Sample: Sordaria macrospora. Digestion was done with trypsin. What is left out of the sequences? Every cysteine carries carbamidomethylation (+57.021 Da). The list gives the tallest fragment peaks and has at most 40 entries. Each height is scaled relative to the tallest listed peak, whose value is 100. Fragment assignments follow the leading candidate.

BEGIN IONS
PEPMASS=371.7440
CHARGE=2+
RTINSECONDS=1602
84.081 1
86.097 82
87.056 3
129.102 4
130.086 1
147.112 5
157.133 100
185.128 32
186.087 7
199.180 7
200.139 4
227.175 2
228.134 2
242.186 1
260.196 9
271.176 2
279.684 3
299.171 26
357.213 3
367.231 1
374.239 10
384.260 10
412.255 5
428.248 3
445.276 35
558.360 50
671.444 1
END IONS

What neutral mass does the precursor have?
A neutral mass of 741.473 Da follows from (m/z − 1.00728) × 2.

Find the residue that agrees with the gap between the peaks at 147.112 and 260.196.
gap=113.084; residue=leucine or isoleucine (L/I); residue mass=113.084

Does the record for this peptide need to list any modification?
The answer is no.

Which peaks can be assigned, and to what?
K-17 immonium = 84.081, L/I immonium = 86.097, N immonium = 87.056, y1-18 = 129.102, y1-17 = 130.086, y1 = 147.112, a2 = 157.133, b2 = 185.128, internal-AN = 186.087, internal-LI-28 = 199.180, internal-NI-28 = 200.139, internal-LI = 227.175, internal-NI = 228.134, y2-18 = 242.186, y2 = 260.196, y5^2+ = 279.684, internal-IAN = 299.171, y3-17 = 357.213, y3 = 374.239, internal-LIAN = 412.255, y4-17 = 428.248, y4 = 445.276, y5 = 558.360, y6 = 671.444

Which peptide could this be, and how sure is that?
ALIANIK
Estimated probability: 99%

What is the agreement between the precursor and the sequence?
Theoretical m/z 371.7447; mass error -1.9 ppm.